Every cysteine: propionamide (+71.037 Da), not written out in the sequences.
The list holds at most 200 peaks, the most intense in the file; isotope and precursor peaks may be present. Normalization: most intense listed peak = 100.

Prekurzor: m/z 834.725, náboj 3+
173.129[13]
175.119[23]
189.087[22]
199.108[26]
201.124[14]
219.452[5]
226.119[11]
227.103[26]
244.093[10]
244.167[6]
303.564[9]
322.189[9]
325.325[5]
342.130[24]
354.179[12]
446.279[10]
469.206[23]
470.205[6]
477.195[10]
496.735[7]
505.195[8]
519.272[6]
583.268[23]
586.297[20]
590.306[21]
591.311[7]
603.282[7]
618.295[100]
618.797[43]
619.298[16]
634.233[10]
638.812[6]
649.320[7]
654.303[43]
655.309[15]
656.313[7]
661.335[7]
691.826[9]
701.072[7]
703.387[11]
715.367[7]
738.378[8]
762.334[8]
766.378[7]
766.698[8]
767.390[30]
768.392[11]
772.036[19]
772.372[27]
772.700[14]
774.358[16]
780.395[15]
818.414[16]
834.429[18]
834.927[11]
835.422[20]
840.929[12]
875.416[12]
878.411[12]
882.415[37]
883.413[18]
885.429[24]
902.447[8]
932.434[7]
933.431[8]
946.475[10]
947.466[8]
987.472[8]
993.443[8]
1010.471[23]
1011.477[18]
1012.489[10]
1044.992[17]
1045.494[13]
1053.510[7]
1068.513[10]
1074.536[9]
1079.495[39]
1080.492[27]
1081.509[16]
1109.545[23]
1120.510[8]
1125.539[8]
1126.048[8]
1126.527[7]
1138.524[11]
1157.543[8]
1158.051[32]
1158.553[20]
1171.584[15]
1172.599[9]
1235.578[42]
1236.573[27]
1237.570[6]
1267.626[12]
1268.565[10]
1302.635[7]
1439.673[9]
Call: TSPEDYEKLGFPGAQDLANM[+15.9949]FR
Estimated confidence: 99%
Modified residues: oxidation on M20
Molecular formula: C110H164N28O37S
Calculated mass: 2501.1533 Da
Intensity explained: 61%
Backbone bonds with an ion: 14 of 21
Taxon: Bos taurus
Peak annotations:
175.12: y1
189.09: b2
226.12: int. PGA
322.19: y2
342.13: int. PED
354.18: int. PGAQ
446.28: int. KLGF
469.21: int. PGAQD
470.21: int. PGAQD M+1
496.74: y8-H2O²⁺
505.20: int. PEDY
583.27: y4
586.30: y11-CH4SO²⁺
590.31: y5-CH4SO
591.31: y5-CH4SO M+1
618.30: y11²⁺
618.80: y11²⁺ M+1
619.30: y11²⁺ M+2
634.23: int. PEDYE
654.30: y5
655.31: y5 M+1
656.31: y5 M+2
691.83: y12²⁺
703.39: y6-CH4SO
762.33: int. PEDYEK
767.39: y6
768.39: y6 M+1
772.04: y20³⁺
772.37: y20³⁺ M+1
772.70: y20³⁺ M+2
818.41: y7-CH4SO
840.93: y15²⁺
882.42: y7
883.41: y7 M+1
946.48: y8-CH4SO
993.44: y8-NH3
1010.47: y8
1011.48: y8 M+1
1012.49: y8 M+2
1074.54: y10-CH4SO
1081.51: y9
1120.51: b10
1125.54: y20-CH4SO²⁺
1126.05: y20-CH4SO²⁺ M+1
1138.52: y10
1157.54: y20²⁺
1171.58: y11-CH4SO
1235.58: y11
1236.57: y11 M+1
1237.57: y11 M+2
1439.67: y13

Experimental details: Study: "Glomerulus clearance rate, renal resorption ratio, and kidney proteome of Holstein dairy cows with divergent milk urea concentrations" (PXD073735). Taxonomy: Bos taurus. The sample: strain: German Holstein; material: kidney cortex and medulla; medium: total mixed ration, 15% crude protein. Digestion enzyme: trypsin. The instrument was Q Exactive HF.